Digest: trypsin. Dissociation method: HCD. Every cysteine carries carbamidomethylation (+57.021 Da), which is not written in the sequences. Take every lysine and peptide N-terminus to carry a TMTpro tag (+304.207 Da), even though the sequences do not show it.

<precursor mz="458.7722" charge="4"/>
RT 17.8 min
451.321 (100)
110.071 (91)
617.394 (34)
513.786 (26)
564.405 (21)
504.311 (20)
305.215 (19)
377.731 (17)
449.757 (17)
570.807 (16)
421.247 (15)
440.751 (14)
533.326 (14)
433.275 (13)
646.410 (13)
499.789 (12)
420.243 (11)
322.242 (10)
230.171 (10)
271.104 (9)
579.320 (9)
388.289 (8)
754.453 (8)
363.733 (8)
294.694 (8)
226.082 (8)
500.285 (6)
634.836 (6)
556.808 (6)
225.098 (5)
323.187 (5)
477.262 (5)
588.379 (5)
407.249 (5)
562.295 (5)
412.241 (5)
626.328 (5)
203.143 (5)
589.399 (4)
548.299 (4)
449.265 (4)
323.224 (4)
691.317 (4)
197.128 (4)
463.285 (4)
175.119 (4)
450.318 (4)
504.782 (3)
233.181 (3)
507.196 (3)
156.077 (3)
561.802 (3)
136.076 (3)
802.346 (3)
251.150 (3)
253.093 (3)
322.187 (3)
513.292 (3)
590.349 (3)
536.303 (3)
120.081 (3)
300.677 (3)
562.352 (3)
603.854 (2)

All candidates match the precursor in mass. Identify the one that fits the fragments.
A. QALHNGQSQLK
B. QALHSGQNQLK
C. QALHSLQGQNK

Answer: B

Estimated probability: 99%
Peak identities: 451.321 [y1], 110.071 [imm(H)], 617.394 [b3], 513.786 [b7^2], 564.405 [y2], 504.311 [b2], 305.215 [intact tag], 377.731 [b4^2], 449.757 [b6^2], 570.807 [b8^2], 421.247 [b5^2], 440.751 [b6-18^2], 433.275 [b1], 754.453 [b4], 634.836 [b9^2], 225.098 [internal HS], 562.295 [b8-17^2], 412.241 [b5-18^2], 626.328 [b9-17^2], 589.399 [a3], 504.782 [b7-18^2], 561.802 [b8-18^2], 251.150 [internal LH], 322.187 [internal ALH]